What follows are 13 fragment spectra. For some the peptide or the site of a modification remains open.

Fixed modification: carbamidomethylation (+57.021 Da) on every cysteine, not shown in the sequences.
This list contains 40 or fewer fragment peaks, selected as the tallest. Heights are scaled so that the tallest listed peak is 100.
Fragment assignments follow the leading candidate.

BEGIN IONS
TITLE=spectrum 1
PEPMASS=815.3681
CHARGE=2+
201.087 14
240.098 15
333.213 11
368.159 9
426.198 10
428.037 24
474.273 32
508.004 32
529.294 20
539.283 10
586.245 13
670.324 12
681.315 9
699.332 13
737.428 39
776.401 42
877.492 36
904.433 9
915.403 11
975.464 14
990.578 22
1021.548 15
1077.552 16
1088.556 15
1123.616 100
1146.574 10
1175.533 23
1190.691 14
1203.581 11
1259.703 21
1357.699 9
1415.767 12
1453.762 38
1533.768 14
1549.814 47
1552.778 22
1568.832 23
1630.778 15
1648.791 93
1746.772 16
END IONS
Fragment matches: {"y3 +SVK": 333.213, "y7": 737.428, "y8 +S(ph)": 904.433, "y9 +A": 975.464, "y10 +L": 1088.556, "y9-H3PO4": 877.492, "y10-H3PO4": 990.578, "y12-H3PO4": 1190.691, "y13-H2O": 1357.699}
Leading candidate: S(ph)SSSLLAS(ph)PGHISVK (65%); SSS(ph)SLLAS(ph)PGHISVK (15%); SS(ph)SSLLAS(ph)PGHISVK (5%)
Protein match: Extended synaptotagmin-2 (ESYT2, A0FGR8); Protein positions: 736-750

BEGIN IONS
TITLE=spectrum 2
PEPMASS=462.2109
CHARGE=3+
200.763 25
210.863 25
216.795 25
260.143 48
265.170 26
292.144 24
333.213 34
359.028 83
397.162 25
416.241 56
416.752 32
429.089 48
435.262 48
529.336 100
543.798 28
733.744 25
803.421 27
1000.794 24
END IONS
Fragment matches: {"y3 +SVK": 333.213, "y5 +PV": 529.336, "y5^2": 265.170, "y8^2 +PDK": 435.262}
Leading candidate: SNM(ox)S(ph)PDKPVSVK (55%); S(ph)NM(ox)SPDKPVSVK (35%)

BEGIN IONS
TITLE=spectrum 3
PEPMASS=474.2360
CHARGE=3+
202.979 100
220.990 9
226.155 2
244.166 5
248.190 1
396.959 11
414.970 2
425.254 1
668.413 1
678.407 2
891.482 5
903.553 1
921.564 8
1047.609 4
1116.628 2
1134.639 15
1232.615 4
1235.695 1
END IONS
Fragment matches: {"y2 +PK": 244.166, "y7": 668.413, "y9 +PR": 921.564, "y12 +SGS(ph)": 1232.615, "y2-H2O": 226.155, "y11-H3PO4": 1047.609, "y12-H3PO4": 1134.639, "y13-H3PO4": 1235.695, "int(PAGAK)": 425.254}
Leading candidate: STSGS(ph)PRPAGAKPK (65%); STS(ph)GSPRPAGAKPK (20%)
Protein match: Isoform 2 of Histone deacetylase complex subunit SAP130 (SAP130, Q9H0E3-2); Protein positions: 235-248

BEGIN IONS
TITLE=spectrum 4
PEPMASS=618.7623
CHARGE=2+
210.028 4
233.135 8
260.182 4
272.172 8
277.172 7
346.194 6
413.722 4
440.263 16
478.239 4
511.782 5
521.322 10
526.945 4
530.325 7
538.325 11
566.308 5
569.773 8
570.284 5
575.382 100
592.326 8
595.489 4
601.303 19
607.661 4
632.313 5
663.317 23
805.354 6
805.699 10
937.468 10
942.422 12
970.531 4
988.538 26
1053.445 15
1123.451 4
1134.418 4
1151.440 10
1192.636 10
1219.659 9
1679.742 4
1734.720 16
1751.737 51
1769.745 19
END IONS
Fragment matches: {"y2 +PR": 272.172, "y4 +PA": 440.263, "y8": 942.422, "y9 +T(ph)": 1123.451, "precursor-H3PO4^2": 569.773}
Leading candidate: IT(ph)PHTS(ph)PAPR (75%); IT(ph)PHT(ph)SPAPR (10%)
Protein match: PAN2-PAN3 deadenylation complex subunit PAN3 (PAN3, Q58A45); Protein positions: 349-358

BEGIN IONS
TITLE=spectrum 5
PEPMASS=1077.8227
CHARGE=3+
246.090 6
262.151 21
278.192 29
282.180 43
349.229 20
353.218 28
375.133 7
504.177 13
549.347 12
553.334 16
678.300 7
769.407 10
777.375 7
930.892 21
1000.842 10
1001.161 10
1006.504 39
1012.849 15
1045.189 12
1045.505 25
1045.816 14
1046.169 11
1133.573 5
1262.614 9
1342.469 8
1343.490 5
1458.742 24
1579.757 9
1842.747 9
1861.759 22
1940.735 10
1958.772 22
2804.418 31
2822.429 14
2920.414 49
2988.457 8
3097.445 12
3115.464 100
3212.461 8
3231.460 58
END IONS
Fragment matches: {"y2 +SR": 262.151, "y6": 678.300, "y7 +V": 777.375, "y10 +KEV": 1133.573, "y11 +E": 1262.614, "y13 +PV": 1458.742, "y27": 2920.414, "y27-H3PO4": 2822.429, "precursor": 3231.460}
Leading candidate: GSS(ph)PSIRPIQGSQGSSS(ph)PVEKEVVEATDSR (25%); GS(ph)SPSIRPIQGSQGSSS(ph)PVEKEVVEATDSR (5%); GSS(ph)PSIRPIQGSQGS(ph)SSPVEKEVVEATDSR (5%)

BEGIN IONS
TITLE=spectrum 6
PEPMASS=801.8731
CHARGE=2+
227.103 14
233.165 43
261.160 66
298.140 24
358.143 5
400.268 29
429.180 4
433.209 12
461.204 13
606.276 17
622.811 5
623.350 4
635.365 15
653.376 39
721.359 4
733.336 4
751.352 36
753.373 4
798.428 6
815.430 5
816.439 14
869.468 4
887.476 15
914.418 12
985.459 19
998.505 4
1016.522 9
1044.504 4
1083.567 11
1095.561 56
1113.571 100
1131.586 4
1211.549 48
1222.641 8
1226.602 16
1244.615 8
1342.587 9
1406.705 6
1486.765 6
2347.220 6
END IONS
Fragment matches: {"y3 +PRK": 400.268, "y6 +PSS(ph)": 751.352, "y7 +Y": 914.418, "y8 +A": 985.459, "y10 +PE": 1211.549, "y10^2": 606.276, "y11 +M": 1342.587, "b2 +FL": 261.160, "y6-H3PO4": 653.376, "y6-H2O": 733.336, "y7-H3PO4": 816.439, "y8-H3PO4": 887.476, "y9-H3PO4": 1016.522, "y10-H3PO4": 1113.571, "y11-H3PO4": 1244.615, "y11-H3PO4^2": 622.811, "a2": 233.165, "int(PE)": 227.103, "int(PEA)": 298.140, "int(MPE)": 358.143, "int(MPEA)": 429.180, "int(PEAY)": 461.204}
Leading candidate: FLMPEAYPSS(ph)PRK (95%)
Formula: C70H108N17O22PS; Protein match: Signal-induced proliferation-associated 1-like protein 1 (SIPA1L1, O43166); Protein positions: 153-165

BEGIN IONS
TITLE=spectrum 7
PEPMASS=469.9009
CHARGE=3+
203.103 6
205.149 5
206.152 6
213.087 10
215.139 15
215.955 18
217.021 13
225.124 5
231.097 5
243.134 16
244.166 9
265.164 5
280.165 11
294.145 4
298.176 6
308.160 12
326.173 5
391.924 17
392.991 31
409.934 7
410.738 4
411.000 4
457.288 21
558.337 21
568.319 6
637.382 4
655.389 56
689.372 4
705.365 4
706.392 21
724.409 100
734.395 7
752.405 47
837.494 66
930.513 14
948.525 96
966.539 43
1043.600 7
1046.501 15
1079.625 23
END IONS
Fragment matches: {"y2 +PK": 244.166, "y4 +GR": 457.288, "y5 +T": 558.337, "y6 +P": 655.389, "b2 +ET": 231.097, "y6-H2O": 637.382, "y7-H3PO4": 724.409, "y8-H3PO4": 837.494, "y9-H3PO4": 966.539, "y9-H2O": 1046.501, "y10-H3PO4": 1079.625, "b2-H2O": 213.087, "b3-H2O": 326.173, "a2": 203.103, "int(TI)": 215.139, "int(IE-H2O)": 225.124, "int(IE)": 243.134}
Leading candidate: ETIELS(ph)PTGRPK (99%)
Formula: C57H99N16O23P; Protein match: Lymphoid-specific helicase (HELLS, Q9NRZ9); Protein positions: 498-509

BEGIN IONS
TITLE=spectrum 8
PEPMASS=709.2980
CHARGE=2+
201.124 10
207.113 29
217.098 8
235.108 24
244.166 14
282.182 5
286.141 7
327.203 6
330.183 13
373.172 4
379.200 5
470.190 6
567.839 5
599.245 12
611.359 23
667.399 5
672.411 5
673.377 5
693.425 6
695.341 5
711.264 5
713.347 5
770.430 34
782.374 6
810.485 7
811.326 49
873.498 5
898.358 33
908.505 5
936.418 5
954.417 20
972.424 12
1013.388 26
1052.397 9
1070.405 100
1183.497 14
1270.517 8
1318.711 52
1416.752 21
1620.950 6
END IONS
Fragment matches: {"y2 +PK": 244.166, "y5 +SST(ph)": 599.245, "y7 +PD": 811.326, "y8 +S": 898.358, "y9 +D": 1013.388, "y10 +G": 1070.405, "y11 +I": 1183.497, "y12 +S": 1270.517, "b2 +FS": 235.108, "y3-H3PO4": 327.203, "y7-H3PO4": 713.347, "y10-H3PO4": 972.424, "y10-H2O": 1052.397, "b2-H2O": 217.098, "b3-H2O": 330.183, "a2": 207.113, "int(SI)": 201.124, "int(IGD)": 286.141, "int(SIGD)": 373.172}
Leading candidate: FSIGDSPDSST(ph)PK (90%); FSIGDSPDS(ph)STPK (5%)
Formula: C57H89N14O26P; Protein match: G2 and S phase-expressed protein 1 (GTSE1, Q9NYZ3); Protein positions: 475-487

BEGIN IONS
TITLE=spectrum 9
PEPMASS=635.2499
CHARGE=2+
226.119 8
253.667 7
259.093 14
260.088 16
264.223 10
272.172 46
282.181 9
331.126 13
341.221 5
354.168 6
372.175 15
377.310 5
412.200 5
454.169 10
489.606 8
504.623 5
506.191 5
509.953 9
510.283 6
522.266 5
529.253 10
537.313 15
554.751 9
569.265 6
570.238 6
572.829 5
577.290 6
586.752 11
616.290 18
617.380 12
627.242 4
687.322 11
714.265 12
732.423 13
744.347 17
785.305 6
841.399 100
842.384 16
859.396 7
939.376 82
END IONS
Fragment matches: {"y2 +PR": 272.172, "y6": 714.265, "y7 +A": 785.305, "y9 +PG": 939.376, "b4": 331.126, "y5-H3PO4": 529.253, "y6-H3PO4": 616.290, "y7-H3PO4": 687.322, "y8-H3PO4": 744.347, "y9-H3PO4": 841.399, "int(PGA)": 226.119, "int(SGD)": 260.088}
Leading candidate: ASGDPGASGMS(ph)PR (99%)
Formula: C46H77N16O22PS; Protein match: Putative RNA-binding protein 15B (RBM15B, Q8NDT2); Protein positions: 99-111

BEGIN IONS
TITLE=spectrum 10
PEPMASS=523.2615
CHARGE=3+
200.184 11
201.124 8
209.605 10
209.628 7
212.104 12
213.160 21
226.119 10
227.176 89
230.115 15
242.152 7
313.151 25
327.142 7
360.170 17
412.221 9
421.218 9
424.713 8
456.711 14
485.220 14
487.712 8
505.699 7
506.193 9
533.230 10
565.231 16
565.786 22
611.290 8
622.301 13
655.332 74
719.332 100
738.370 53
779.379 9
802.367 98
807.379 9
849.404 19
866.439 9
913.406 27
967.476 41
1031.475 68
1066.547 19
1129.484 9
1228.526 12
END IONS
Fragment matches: {"y3 +YM(ox)R": 485.220, "y5 +PH": 719.332, "y5^2": 360.170, "y8^2 +TQT(ph)": 565.231, "y9 +V": 1228.526, "b2 +IL": 227.176, "y3-CH4SO": 421.218, "y5-CH4SO": 655.332, "y6-H3PO4": 802.367, "y7-H2O^2": 505.699, "y7-NH3^2": 506.193, "y8-H3PO4": 1031.475, "y8-CH4SO^2": 533.230, "b9-NH3": 1066.547, "int(VT)": 201.124, "int(TQ-H2O)": 212.104, "int(IV)": 213.160, "int(TQ)": 230.115}
Leading candidate: ILIVTQT(ph)PHYM(ox)R (98%)
Formula: C67H111N18O21PS; Protein match: La-related protein 1 (LARP1, Q6PKG0); Protein positions: 643-654

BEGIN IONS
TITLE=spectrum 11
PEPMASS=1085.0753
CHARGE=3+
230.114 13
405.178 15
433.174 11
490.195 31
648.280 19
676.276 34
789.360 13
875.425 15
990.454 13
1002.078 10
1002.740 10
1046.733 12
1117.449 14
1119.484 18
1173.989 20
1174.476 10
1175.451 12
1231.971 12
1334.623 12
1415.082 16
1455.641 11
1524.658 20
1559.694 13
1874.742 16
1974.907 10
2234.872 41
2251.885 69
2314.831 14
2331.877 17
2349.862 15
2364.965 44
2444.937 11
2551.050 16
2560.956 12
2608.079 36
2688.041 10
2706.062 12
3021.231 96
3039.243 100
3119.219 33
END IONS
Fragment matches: {"y7": 875.425, "y8 +D": 990.454, "y9 +E": 1119.484, "y11 +SK": 1334.623, "y20": 2560.956, "b2 +QT": 230.114, "y19-H3PO4": 2349.862, "y20-H3PO4^2": 1231.971, "y22-H3PO4": 2706.062, "b4-NH3": 433.174, "b5-NH3": 490.195, "b6-NH3": 676.276, "b7-NH3": 789.360}
Leading candidate: QTGYGWICQECDS(ph)SS(ph)SKEDENEAERK (30%); QTGYGWICQECDSS(ph)S(ph)SKEDENEAERK (25%); QTGYGWICQECDS(ph)S(ph)SSKEDENEAERK (25%)
Protein match: PHD finger protein 14 (PHF14, O94880); Protein positions: 908-933

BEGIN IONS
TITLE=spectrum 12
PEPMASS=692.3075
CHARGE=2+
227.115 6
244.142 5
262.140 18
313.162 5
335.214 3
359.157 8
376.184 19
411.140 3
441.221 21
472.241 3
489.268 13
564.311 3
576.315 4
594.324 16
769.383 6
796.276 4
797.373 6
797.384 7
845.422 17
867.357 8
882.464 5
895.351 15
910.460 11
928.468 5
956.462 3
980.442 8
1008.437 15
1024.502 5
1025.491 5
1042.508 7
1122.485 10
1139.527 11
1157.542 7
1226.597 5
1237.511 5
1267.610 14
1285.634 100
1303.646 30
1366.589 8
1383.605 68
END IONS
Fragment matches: {"y2 +DK": 262.140, "y3 +N": 376.184, "y4 +L": 489.268, "y7 +PCV": 845.422, "b2 +SR": 244.142, "b3 +S(ph)": 411.140, "b6 +QPC": 796.276, "b7 +V": 895.351, "b8 +L": 1008.437, "b9 +N": 1122.485, "b10 +D": 1237.511, "y3-NH3": 359.157, "y4-NH3": 472.241, "y8-NH3": 956.462, "y9-H3PO4": 1042.508, "b2-NH3": 227.115, "b3-H3PO4": 313.162, "b4-H3PO4": 441.221, "b7-H3PO4": 797.373, "b8-H3PO4": 910.460, "b9-H3PO4": 1024.502, "b10-H3PO4": 1139.527, "a7": 867.357, "a8": 980.442, "precursor": 1383.605}
Leading candidate: SRS(ph)QPCVLNDK (99%)
Formula: C52H91N18O22PS; Protein match: Protein FAM53B (FAM53B, Q14153); Protein positions: 266-276

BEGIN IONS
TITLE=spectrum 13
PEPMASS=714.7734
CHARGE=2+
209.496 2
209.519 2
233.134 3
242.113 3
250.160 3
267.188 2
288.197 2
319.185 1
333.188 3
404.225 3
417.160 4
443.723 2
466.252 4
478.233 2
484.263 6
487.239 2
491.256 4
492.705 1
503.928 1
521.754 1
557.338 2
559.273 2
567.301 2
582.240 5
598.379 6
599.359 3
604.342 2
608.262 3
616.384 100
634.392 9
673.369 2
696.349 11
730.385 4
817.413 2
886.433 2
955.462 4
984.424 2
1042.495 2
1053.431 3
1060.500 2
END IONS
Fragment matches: {"y3 +TGR": 333.188, "y4 +A": 404.225, "y5 +S": 491.256, "y6 +L": 604.342, "y7-H3PO4": 673.369, "y8-H3PO4": 730.385, "y9-H3PO4": 817.413, "y10-H3PO4": 984.424, "y10-H3PO4^2": 492.705, "b3-H2O": 242.113}
Leading candidate: ATSSS(ph)SGS(ph)LSATGR (45%); ATS(ph)SSSGS(ph)LSATGR (10%); ATSS(ph)SSGS(ph)LSATGR (10%); AT(ph)SSSSGS(ph)LSATGR (10%)

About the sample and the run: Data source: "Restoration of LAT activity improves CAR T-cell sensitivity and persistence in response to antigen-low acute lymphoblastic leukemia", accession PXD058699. The sample was obtained from Homo sapiens. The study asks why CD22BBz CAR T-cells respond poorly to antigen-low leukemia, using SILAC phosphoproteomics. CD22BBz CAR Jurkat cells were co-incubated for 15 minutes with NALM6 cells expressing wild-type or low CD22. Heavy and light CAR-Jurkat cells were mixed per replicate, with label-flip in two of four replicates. The peptides come from proteins digested with trypsin. Measured on Q Exactive HF-X. Multiply charged fragments may be listed at their singly charged m/z, since the data were charge-deconvoluted.